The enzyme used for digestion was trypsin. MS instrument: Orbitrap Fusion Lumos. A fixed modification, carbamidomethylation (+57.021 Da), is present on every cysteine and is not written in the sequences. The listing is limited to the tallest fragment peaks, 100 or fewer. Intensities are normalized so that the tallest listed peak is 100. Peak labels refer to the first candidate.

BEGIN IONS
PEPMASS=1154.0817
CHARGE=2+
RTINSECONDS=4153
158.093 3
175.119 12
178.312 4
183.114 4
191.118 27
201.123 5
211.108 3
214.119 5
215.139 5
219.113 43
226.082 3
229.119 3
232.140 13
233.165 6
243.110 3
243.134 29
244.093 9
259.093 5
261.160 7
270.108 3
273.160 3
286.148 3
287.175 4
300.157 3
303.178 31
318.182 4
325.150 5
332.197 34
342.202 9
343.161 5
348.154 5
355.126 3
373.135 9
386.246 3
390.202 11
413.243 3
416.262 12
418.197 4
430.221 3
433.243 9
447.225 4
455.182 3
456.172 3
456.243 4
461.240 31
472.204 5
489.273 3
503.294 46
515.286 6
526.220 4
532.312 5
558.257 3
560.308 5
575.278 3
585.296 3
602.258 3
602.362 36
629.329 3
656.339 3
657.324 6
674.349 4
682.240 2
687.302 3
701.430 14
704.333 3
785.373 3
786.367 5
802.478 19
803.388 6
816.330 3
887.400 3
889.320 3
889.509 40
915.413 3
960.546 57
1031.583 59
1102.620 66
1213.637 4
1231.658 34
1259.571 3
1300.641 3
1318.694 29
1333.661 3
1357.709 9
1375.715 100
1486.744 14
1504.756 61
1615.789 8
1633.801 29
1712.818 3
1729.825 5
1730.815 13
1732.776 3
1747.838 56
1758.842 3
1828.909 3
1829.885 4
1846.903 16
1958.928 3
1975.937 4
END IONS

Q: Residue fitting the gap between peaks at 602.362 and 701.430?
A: The interval measures 99.068 and matches valine (V), residue mass 99.068.

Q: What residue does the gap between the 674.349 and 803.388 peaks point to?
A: The separation is 129.039, consistent with glutamate (E) at residue mass 129.043.

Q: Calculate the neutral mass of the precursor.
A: Evaluating 2 × (m/z − 1.00728) gives 2306.149 Da.

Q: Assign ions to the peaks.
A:
1375.715  y15
1102.620  y12
1504.756  y16
1031.583  y11
960.546  y10
1747.838  y18
503.294  y5
219.113  b2
889.509  y9
602.362  y6
1231.658  y13
332.197  b3
461.240  b4
303.178  y3
1633.801  y17
243.134  internal LE
1318.694  y14
191.118  a2
802.478  y8
1846.903  y19
701.430  y7
1486.744  y16-H2O
232.140  y2
1730.815  y18-NH3
175.119  y1
416.262  y4
390.202  internal FLE
342.202  internal LEV
1357.709  y15-H2O
244.093  internal NE
433.243  a4
373.135  internal NEE
1615.789  y17-H2O
261.160  internal FL
803.388  b7
233.165  internal FL-CO
657.324  b6-NH3
786.367  b7-NH3
343.161  internal EVN
215.139  internal LE-CO
532.312  a5
1729.825  y18-H2O
259.093  internal EE
560.308  b5
325.150  internal EVN-H2O
201.123  internal TV
472.204  internal EVNE
214.119  internal VN
1829.885  y19-NH3
183.114  internal TV-H2O
456.243  internal LEVN
674.349  b6
226.082  internal NE-H2O
656.339  b6-H2O
158.093  y1-NH3
286.148  y3-NH3
489.273  internal FLEV
229.119  internal EV
211.108  internal EV-H2O
915.413  b8-NH3
1958.928  y20-NH3
355.126  internal NEE-H2O
1828.909  y19-H2O

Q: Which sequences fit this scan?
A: AFLEVNEEGSEAAASTVVSIAGR (99%)

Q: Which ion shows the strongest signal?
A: At m/z 1375.715: y15, corresponding to the last 15 residues (GSEAAASTVVSIAGR), charge 1+.